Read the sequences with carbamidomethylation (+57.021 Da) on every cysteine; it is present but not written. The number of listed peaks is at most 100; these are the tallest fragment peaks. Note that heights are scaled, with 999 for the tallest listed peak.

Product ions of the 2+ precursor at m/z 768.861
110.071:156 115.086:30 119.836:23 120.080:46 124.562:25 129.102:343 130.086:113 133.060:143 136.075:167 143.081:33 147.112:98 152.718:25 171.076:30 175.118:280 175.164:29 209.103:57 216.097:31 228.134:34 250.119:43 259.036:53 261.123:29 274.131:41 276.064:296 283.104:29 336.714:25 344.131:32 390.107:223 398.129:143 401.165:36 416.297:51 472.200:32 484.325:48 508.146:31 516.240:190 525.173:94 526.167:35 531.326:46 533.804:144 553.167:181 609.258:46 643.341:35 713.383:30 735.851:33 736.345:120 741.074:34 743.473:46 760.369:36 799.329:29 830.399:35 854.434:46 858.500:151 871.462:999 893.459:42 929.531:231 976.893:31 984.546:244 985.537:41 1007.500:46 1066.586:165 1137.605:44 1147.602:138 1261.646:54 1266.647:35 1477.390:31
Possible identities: {"DCNYLPENDLKR": 0.99}
PTMs: only the fixed ones; Formula: C64H101N19O23S; Explained intensity: 46%; Species: Mytilus edulis; Residues the ladder does not order: D1-C2, P6-N8, L10-K11
Identified fragments: 871.46 = y7, 276.06 = b2, 175.12 = y1, 984.55 = y8, 390.11 = b3, 553.17 = b4, 136.08 = Imm-Y, 1147.60 = y9, 525.17 = a4, 1261.65 = y10, 416.30 = y3, 854.43 = y7-NH3, 531.33 = y4, 472.20 = ENDL internal

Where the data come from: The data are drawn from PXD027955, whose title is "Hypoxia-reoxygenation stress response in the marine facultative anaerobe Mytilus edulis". Taxonomy: Mytilus edulis. Conditions of this sample: material: digestive gland mitochondria; extract: phosphoprotein enrichment; treatment: normoxic control. The digestion used trypsin. Recorded on Q Exactive.